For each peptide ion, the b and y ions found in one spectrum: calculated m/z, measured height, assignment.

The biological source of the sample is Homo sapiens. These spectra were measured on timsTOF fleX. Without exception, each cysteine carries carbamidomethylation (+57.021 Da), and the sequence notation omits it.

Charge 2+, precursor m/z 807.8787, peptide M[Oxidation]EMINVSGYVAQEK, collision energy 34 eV
- m_z:277.085, abundance:78.6, ion:b2
- m_z:408.126, abundance:57.1, ion:b3
- m_z:475.251, abundance:60.7, ion:y4
- m_z:521.210, abundance:71.4, ion:b4
- m_z:574.320, abundance:36.9, ion:y5
- m_z:635.253, abundance:56.0, ion:b5
- m_z:734.321, abundance:34.5, ion:b6
- m_z:737.383, abundance:58.3, ion:y6
- m_z:794.404, abundance:10.7, ion:y7
- m_z:821.353, abundance:64.3, ion:b7
- m_z:881.436, abundance:100.0, ion:y8
- m_z:980.505, abundance:53.6, ion:y9
- m_z:1041.438, abundance:14.3, ion:b9
- m_z:1094.548, abundance:52.4, ion:y10
- m_z:1207.632, abundance:44.0, ion:y11
- m_z:1338.672, abundance:59.5, ion:y12

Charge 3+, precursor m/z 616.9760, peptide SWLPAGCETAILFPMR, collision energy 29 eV
- m_z:274.119, abundance:100.0, ion:b2
- m_z:403.212, abundance:63.4, ion:y3
- m_z:550.281, abundance:57.8, ion:y4
- m_z:663.365, abundance:43.7, ion:y5
- m_z:731.863, abundance:80.3, ion:y13++
- m_z:776.449, abundance:67.6, ion:y6
- m_z:847.486, abundance:62.0, ion:y7
- m_z:948.534, abundance:54.9, ion:y8
- m_z:1002.435, abundance:47.9, ion:b9
- m_z:1073.472, abundance:31.0, ion:b10
- m_z:1294.628, abundance:60.5, ion:y11

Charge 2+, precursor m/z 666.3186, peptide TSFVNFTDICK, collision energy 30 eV
- m_z:307.143, abundance:23.1, ion:y2
- m_z:336.155, abundance:6.5, ion:b3
- m_z:435.224, abundance:14.5, ion:b4
- m_z:535.254, abundance:30.6, ion:y4
- m_z:549.267, abundance:24.2, ion:b5
- m_z:636.302, abundance:45.7, ion:y5
- m_z:696.335, abundance:26.3, ion:b6
- m_z:783.371, abundance:43.0, ion:y6
- m_z:797.383, abundance:19.9, ion:b7
- m_z:897.413, abundance:100.0, ion:y7
- m_z:996.482, abundance:76.9, ion:y8
- m_z:1025.494, abundance:29.6, ion:b9
- m_z:1143.550, abundance:11.3, ion:y9
- m_z:1230.582, abundance:11.3, ion:y10